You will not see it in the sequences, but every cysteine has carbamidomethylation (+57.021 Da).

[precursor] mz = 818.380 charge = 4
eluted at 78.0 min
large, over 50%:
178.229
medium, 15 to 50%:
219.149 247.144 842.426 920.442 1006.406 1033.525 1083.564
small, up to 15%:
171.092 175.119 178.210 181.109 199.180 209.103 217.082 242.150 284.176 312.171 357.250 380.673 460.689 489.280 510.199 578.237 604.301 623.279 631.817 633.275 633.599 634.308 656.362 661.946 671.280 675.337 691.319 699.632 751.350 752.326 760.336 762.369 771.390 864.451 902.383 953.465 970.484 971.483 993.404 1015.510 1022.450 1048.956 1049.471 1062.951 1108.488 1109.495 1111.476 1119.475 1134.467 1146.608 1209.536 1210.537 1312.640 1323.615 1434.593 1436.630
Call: AHDADLHCVDWNPHDNNLILTGSADNTVR, 99%
Chemical formula: C137H208N44O48S | Theoretical neutral mass: 3269.4908 Da | Intensity explained: 36% | Backbone bonds with an ion: 17 of 28 | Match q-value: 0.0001 | Neutral mass: 3269.491 Da | Stretches of unproven order: A1-H2, D3-D5, W11-N12, P13-N17, T21-G22, N26-V28
Matched peaks: 920.442 y(9), 1033.525 y(10), 1006.406 b(17)²⁺, 671.280 b(17)³⁺, 209.103 b(2), 1062.951 b(18)²⁺, 762.369 y(7), 489.280 y(4), 623.279 b(6), 1434.593 b(12), 510.199 b(5), 1015.510 y(10)-H2O, 751.350 y(20)³⁺, 691.319 internal PHDNNL, 1134.467 b(10), 1146.608 y(11), 175.119 y(1), 675.337 y(6), 604.301 y(5), 760.336 b(7), 460.689 b(8)²⁺, 1119.475 b(19)²⁺, 181.109 a(2), 380.673 b(7)²⁺

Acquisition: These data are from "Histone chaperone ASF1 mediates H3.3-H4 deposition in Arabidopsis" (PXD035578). The sample was obtained from Arabidopsis thaliana. Digested with trypsin. Fragmentation was carried out by HCD.